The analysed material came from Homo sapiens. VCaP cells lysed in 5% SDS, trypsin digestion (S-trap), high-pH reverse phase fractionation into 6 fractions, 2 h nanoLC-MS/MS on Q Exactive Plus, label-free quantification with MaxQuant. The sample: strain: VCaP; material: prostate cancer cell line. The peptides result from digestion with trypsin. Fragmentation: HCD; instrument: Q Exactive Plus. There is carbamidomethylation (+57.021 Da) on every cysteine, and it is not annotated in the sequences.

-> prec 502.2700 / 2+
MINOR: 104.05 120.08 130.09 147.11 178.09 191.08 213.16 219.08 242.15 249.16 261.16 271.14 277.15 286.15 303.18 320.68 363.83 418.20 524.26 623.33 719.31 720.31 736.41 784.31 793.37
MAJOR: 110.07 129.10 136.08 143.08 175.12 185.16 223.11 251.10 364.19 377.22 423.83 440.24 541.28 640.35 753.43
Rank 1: SYLVTHQR (very high, 99%)
Molecular formula: C44H70N14O13
Share of listed intensity explained: 80%
From protein: Zinc finger protein 316 (ZNF316, A6NFI3)
Protein positions: 442-449
Protein's organism: Homo sapiens
Fragment ions: [(110.07, "imm. H"), (136.08, "imm. Y"), (175.12, "y1+"), (185.16, "int. LV-CO"), (213.16, "int. LV"), (223.11, "a2+"), (249.16, "int. YL-CO"), (251.10, "b2+"), (271.14, "y4++"), (277.15, "int. YL"), (286.15, "y2-NH3+"), (303.18, "y2+"), (320.68, "y5++"), (364.19, "b3+"), (377.22, "y6++"), (440.24, "y3+"), (524.26, "y4-NH3+"), (541.28, "y4+"), (623.33, "y5-NH3+"), (640.35, "y5+"), (736.41, "y6-NH3+"), (753.43, "y6+")]